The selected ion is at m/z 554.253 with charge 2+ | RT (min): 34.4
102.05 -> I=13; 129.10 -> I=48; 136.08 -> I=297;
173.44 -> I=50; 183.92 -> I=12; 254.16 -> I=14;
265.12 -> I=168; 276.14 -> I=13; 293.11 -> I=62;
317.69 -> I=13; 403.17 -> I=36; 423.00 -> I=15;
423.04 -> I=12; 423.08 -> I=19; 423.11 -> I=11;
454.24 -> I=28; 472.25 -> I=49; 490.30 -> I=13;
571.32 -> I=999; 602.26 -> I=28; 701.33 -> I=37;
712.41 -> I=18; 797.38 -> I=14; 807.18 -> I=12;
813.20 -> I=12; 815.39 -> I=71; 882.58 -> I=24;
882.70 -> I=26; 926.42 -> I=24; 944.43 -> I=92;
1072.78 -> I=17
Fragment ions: 571.32 = y(5) | 815.39 = y(7) | 944.43 = y(8) | 293.11 = b(2) | 797.38 = y(7)-H2O | 926.42 = y(8)-H2O | 265.12 = a(2) | 254.16 = int. PR | 454.24 = int. PREA | 102.05 = immonium E | 136.08 = immonium Y
Top candidate: YEEDPREAV
Confidence in the match: high, 90%
PTMs: none; Calculated monoisotopic mass: 1106.4880 Da; Bonds covered: 3 of 8; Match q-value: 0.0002; From protein: tRNA endonuclease ANKZF1 (ANKZF1, Q9H8Y5); Protein positions: 349-357; Protein's organism: Homo sapiens; Neutral mass: 1106.491 Da; Order taken from the database: E3-D4, P5-V9

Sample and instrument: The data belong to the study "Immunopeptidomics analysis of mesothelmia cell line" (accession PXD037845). The sample was prepared from Homo sapiens. The spectra come from peptides that were not subjected to protease digestion. For these measurements the instrument was Orbitrap Fusion.